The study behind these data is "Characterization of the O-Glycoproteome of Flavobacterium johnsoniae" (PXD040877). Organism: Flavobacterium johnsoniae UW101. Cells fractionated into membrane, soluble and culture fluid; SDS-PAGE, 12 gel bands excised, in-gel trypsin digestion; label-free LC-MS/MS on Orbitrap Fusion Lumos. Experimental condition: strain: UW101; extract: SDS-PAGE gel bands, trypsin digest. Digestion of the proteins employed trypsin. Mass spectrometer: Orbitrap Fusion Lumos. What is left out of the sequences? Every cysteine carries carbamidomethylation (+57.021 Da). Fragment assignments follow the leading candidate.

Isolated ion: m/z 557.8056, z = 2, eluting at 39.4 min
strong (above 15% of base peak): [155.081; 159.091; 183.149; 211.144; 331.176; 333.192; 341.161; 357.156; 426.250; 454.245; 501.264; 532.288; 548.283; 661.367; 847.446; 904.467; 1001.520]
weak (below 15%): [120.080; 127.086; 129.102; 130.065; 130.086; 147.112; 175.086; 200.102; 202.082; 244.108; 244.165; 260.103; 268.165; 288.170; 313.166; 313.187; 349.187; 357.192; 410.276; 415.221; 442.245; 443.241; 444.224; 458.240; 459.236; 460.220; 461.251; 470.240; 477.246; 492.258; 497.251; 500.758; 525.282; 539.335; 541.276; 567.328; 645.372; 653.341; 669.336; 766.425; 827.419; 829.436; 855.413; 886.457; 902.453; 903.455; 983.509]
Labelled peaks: y1 +K at 147.11, y2 +W(ox) at 349.19, y3 +Q at 477.25, y4 +A at 548.28, y5 +I at 661.37, y6 +W at 847.45, y7 +G at 904.47, y8 +P at 1001.52, y8++ at 501.26, b2 +LP at 211.14, b3 +G at 268.17, b4 +W at 454.25, b5 +I at 567.33, b7 +AQ at 766.43, y1-H2O at 129.10, y1-NH3 at 130.09, y2-H2O at 331.18, y3-H2O at 459.24, y3-NH3 at 460.22, y7-NH3++ at 444.22, a2 at 183.15, a4 at 426.25, a5 at 539.34, internal PG-CO at 127.09, internal PG at 155.08, internal AQ at 200.10, internal GW at 244.11, internal IAQ at 313.19, internal PGW at 341.16, internal GWI at 357.19, internal PGWIA at 525.28, internal PGWIAQ at 653.34, imm(W) at 159.09
Proposed sequence: LPGWIAQW(ox)K
P(correct): 0.90
Molecular formula: C55H79N13O12 | Monoisotopic mass: 1113.5971 Da | Intensity explained: 73% | Bond coverage: 8 of 8 | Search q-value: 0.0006 | Observed mass: 1113.597 Da | Order not shown by the fragments: none